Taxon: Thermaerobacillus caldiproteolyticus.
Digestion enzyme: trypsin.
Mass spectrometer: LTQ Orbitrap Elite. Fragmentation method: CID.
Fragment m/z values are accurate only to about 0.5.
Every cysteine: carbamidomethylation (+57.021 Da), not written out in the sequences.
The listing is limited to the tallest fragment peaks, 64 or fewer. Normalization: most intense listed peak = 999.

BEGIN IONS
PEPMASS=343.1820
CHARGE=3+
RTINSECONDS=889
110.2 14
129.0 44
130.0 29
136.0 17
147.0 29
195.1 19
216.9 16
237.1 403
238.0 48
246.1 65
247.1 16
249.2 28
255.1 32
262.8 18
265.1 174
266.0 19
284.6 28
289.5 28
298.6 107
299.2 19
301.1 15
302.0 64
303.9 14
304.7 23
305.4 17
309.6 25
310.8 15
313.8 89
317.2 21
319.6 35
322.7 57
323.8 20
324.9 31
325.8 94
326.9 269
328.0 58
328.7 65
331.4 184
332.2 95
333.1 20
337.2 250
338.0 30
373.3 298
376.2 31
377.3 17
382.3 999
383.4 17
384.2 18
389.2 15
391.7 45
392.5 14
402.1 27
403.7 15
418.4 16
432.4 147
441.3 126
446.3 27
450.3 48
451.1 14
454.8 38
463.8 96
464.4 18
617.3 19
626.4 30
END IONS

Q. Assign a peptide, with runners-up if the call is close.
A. TYHGHSVVK - near certain, 99%

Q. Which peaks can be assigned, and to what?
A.
ion	m/z
y1-H2O	129.0
y1	147.0
a2	237.1
y2	246.1
b2	265.1
b5^2	298.6
y6^2	313.8
precursor-H2O^3	337.2
y7-H2O^2	373.3
y7^2	382.3
b7^2	391.7
b3	402.1
y4 or b8-H2O^2	432.4
b8^2	441.3
y8^2	463.8
y6	626.4

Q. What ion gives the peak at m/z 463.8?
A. That's y8^2 at m/z 463.8, in other words the last 8 residues (YHGHSVVK), charge 2+.

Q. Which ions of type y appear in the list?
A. y1, y2, y6, y7 and y8.

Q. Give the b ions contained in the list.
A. b2, b3, b5, b7 and b8.

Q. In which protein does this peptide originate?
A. UPF0173 metal-dependent hydrolase HNR31_000553 (HNR31_000553, A0A7W0BWT1), residues 4 to 12.